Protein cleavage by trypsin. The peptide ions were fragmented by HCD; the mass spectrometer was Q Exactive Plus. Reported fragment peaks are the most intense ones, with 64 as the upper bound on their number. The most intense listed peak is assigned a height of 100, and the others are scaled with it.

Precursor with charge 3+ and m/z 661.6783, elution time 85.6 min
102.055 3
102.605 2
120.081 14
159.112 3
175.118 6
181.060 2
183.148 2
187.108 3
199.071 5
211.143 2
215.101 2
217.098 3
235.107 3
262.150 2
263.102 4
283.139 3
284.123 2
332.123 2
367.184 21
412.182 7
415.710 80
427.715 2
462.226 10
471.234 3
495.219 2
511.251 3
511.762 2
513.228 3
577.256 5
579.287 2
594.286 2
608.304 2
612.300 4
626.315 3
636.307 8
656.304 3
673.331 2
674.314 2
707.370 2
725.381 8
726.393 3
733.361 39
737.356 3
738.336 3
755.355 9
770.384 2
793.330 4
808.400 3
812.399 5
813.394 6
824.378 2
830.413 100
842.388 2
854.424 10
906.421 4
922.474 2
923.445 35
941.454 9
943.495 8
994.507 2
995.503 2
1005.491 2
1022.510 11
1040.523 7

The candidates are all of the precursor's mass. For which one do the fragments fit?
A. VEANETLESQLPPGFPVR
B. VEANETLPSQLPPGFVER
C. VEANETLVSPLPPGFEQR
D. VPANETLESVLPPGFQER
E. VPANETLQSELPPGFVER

VPANETLESVLPPGFQER, choice D. Matched fragment ions of the b and y series: 1 for A, 3 for B, 9 for C, 14 for D and 4 for E.

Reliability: 0.99
Peak assignments:
ion	m/z
y7	830.41
y7(2+)	415.71
y6	733.36
b9-H2O	923.45
y6(2+)	367.18
imm(F)	120.08
b10-H2O	1022.51
b8	854.42
b9	941.45
y5	636.31
y8	943.50
b7	725.38
int PANE	412.18
b10	1040.52
y7-NH3	813.39
y1	175.12
y7-H2O	812.40
b6	612.30
int PANETL	626.32
b5	511.25
int PANET	513.23
int SV-CO	159.11
int PPGFQE	656.30
int SV	187.11
int PAN	283.14
imm(E)	102.06
b6-H2O	594.29
int LP-CO	183.15
b7-H2O	707.37
y4	579.29
int LP	211.14